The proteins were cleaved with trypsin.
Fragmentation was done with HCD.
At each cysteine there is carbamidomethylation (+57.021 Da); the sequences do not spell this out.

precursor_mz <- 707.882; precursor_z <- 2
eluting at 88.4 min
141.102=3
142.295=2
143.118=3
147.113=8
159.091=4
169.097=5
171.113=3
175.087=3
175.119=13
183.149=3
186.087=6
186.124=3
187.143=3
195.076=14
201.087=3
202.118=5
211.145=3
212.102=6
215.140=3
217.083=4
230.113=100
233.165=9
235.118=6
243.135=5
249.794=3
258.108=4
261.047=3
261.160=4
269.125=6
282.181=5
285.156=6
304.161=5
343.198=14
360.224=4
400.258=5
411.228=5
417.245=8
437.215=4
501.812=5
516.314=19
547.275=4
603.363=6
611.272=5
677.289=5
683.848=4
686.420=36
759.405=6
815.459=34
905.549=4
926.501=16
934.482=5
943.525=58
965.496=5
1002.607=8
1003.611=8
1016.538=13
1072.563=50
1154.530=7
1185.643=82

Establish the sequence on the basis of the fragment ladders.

A neutral mass of 1413.749 Da follows from the precursor at m/z 707.882 with charge 2+.

y ions in order from the C-terminus, measured from water plus a proton (19.018):
y1 175.119: +156.101 = R
y2 304.161: +129.042 = E
y3 417.245: +113.084 = L/I
y4 516.314: +99.069 = V
y6 686.420: +170.106 = tentatively A + V, or G + L/I, order unknown
y7 815.459: +129.039 = E
y8 943.525: +128.066 = Q
y9 1072.563: +129.038 = E
y10 1185.643: +113.080 = L/I
Between the last y ion and the whole peptide (MH+): 229.11 = tentatively Q + T, order unknown

b ladder (N-terminus first), start = proton (1.007):
b2 230.113: +229.106 = tentatively Q + T, order unknown
b3 343.198: +113.085 = L/I

Reading, N- to C-terminus: [229.106 Da]LEQE[170.106 Da]VLER (unresolved stretches are given as masses). L = Leu or Ile.

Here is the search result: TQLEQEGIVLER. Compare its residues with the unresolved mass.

TQ weighs 229.106, for the gap of 229.106.
GI weighs 170.106, for the gap of 170.106.
Total: 1413.746 Da calculated, 1413.749 Da from the precursor.

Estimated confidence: firm
Ions assigned:
230.11 → b2
1185.64 → y10
943.53 → y8
1072.56 → y9
686.42 → y6
815.46 → y7
516.31 → y4
926.50 → y8-NH3
343.20 → b3
175.12 → y1
417.25 → y3
212.10 → b2-H2O
304.16 → y2
243.14 → LE internal
202.12 → a2
258.11 → EQ internal
143.12 → GI-CO internal
171.11 → GI internal
215.14 → LE-CO internal